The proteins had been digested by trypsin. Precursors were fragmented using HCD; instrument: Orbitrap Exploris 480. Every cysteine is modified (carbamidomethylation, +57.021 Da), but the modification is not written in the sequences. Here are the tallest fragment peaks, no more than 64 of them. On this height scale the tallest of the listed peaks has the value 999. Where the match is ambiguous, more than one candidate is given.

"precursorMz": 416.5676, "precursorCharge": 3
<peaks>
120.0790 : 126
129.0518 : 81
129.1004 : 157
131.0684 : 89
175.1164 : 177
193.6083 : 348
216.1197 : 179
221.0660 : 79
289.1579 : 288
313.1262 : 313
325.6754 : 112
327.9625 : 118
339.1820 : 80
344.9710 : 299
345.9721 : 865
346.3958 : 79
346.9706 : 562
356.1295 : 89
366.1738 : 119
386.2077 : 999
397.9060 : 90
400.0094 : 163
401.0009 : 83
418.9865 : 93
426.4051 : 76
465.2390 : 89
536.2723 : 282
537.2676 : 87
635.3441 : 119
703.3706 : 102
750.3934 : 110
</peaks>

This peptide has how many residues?
12 residues in total.

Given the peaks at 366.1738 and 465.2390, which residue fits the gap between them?
A gap of 99.0652 fits valine (V), residue mass 99.0684.

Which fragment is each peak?
- 175.1164: y1
- 289.1579: y3
- 386.2077: y4
- 193.6083: y4++
- 366.1738: b3
- 465.2390: b4
- 536.2723: b5
- 635.3441: b6

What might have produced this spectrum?
1. LDHVAVNLPGGR 0.99

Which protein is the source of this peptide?
Adagio protein 1 (ADO1, Q94BT6), residues 517 to 528; number of other genes with the same peptide: 2.